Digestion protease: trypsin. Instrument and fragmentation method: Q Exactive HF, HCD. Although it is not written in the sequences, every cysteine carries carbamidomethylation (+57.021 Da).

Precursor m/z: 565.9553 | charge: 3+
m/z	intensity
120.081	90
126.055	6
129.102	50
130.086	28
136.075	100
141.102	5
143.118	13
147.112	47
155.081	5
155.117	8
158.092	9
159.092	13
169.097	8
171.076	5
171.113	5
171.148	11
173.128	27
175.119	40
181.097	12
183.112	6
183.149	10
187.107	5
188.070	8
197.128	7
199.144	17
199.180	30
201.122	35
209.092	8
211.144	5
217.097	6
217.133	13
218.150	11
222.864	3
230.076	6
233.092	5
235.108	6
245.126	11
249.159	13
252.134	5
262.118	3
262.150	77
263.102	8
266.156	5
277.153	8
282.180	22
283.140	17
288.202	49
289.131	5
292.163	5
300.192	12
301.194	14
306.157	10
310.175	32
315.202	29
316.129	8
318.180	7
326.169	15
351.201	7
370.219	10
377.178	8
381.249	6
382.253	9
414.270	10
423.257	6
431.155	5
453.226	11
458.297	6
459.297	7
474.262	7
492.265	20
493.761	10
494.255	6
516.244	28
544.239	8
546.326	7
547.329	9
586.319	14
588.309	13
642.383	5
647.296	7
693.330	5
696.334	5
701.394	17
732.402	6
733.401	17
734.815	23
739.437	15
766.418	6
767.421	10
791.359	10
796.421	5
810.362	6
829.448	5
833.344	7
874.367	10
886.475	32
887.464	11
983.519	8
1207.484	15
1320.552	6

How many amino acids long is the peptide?
Peptide length = 15 residues.

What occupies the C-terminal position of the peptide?
K (lysine).

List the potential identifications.
TSDKNTYFPLDVPAK (near certain)

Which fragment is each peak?
120.081 Imm-F | 129.102 y1-H2O | 130.086 y1-NH3 | 136.075 Imm-Y | 147.112 y1 | 171.076 b2-H2O | 201.122 y2-NH3 | 218.150 y2 | 315.202 y3 | 326.169 int PLD | 370.219 y7²⁺ | 414.270 y4 | 642.383 y6 | 647.296 b6 | 739.437 y7 | 810.362 b7

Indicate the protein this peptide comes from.
Protein ELYS (Ahctf1, Q8CJF7), residues 1277 to 1291.

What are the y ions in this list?
y1, y2, y3, y4, y6 and y7.

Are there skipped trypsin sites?
The chain stayed uncut after K4, which makes 1.

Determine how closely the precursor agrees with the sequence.
With a calculated m/z of 565.9578, the error comes to -4.4 ppm.